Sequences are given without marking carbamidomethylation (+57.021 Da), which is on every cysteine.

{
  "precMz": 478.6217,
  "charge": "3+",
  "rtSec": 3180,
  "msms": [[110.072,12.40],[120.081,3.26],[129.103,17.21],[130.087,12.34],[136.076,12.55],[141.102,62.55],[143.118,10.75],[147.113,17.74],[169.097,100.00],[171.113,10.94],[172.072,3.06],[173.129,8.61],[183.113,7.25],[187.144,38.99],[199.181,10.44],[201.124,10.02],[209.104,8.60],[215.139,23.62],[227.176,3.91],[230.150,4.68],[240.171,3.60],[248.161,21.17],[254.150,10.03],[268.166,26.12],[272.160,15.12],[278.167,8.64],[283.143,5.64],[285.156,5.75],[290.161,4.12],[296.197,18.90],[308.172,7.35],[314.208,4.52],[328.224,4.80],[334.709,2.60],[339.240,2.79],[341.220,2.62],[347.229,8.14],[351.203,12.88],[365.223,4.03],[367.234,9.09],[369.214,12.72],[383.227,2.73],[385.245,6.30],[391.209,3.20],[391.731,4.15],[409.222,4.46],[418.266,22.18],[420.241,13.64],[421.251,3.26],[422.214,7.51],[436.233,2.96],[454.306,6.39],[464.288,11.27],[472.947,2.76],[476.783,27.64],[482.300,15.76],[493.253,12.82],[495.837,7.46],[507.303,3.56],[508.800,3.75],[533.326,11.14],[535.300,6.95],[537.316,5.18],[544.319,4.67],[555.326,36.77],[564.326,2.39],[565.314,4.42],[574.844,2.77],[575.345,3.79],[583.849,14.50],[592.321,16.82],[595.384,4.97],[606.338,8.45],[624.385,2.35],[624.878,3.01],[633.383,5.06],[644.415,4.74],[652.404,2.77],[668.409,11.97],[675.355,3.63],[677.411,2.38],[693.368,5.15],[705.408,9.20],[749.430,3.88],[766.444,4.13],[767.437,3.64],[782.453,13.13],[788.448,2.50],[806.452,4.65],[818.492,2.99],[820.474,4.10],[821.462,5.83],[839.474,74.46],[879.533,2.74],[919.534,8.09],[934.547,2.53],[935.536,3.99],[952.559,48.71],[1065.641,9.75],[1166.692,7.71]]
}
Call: PAVTLLGNIHAVTK
Reliability: 99%
Chemical formula: C65H112N18O18 | Precursor mass error: +2.1 ppm | Share of listed intensity explained: 83% | Bond coverage: 12 of 13 | Protein: 2-hydroxyacyl-CoA lyase 1 (HACL1, Q9UJ83) | Taxon: Homo sapiens
Explained peaks:
147.113: y1+ +K
248.161: y2+ +T
347.229: y3+ +V
418.266: y4+ +A
555.326: y5+ +H
278.167: y5++
668.409: y6+ +I
334.709: y6++
782.453: y7+ +N
391.731: y7++
839.474: y8+ +G
420.241: y8++
952.559: y9+ +L
476.783: y9++
1065.641: y10+ +L
533.326: y10++
1166.692: y11+ +T
583.849: y11++
633.383: y12++ +V
169.097: b2+ +PA
268.166: b3+ +V
369.214: b4+ +T
482.300: b5+ +L
595.384: b6+ +L
652.404: b7+ +G
766.444: b8+ +N
879.533: b9+ +I
508.800: b10++ +H
544.319: b11++ +A
129.103: y1-H2O+
130.087: y1-NH3+
230.150: y2-H2O+
201.124: y4-NH3++
537.316: y5-H2O+
821.462: y8-H2O+
934.547: y9-H2O+
935.536: y9-NH3+
574.844: y11-H2O++
351.203: b4-H2O+
464.288: b5-H2O+
141.102: a2+
240.171: a3+
341.220: a4+
454.306: a5+
472.947: precursor-NH3+++
143.118: internal AV-CO
171.113: internal AV
172.072: internal GN
187.144: internal TL-CO
199.181: internal LL-CO
209.104: internal HA
215.139: internal TL
227.176: internal LL
254.150: internal AVT-H2O
272.160: internal AVT
285.156: internal LGN
296.197: internal VTL-H2O
308.172: internal HAV
314.208: internal VTL
328.224: internal TLL
385.245: internal AVTL
409.222: internal HAVT
422.214: internal GNIH
436.233: internal NIHA
110.072: imm H
575.345: y11-H2O++ isotope

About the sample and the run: Sample species: Homo sapiens. Proteins were proteolysed with trypsin. The spectra were recorded with HCD fragmentation.